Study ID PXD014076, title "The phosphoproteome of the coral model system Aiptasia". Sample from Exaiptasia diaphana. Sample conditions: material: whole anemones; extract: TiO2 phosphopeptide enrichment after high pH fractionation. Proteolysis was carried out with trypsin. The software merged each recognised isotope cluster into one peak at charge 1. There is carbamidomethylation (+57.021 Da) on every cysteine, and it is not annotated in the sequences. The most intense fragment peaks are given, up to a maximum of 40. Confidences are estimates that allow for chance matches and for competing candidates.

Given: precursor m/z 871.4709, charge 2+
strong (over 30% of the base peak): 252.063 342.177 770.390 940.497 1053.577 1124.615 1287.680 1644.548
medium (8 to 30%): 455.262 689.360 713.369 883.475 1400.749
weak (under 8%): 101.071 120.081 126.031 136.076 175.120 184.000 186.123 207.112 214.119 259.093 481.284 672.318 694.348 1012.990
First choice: NVQIYAIGLGPNVNNR - 0.99
Matched intensity: 73% | Bonds covered: 10 of 15 | Protein: Uncharacterized protein (A0A913YK56) | Protein positions: 5532-5547 | Order not shown by the fragments: N1-V2, P11-N15
Annotated peaks: 101.071 imm(Q), 136.076 imm(Y), 175.120 y1, 186.123 a2, 214.119 b2, 342.177 b3, 455.262 b4, 689.360 b6, 713.369 y6, 770.390 y7, 883.475 y8, 940.497 y9, 1053.577 y10, 1124.615 y11, 1287.680 y12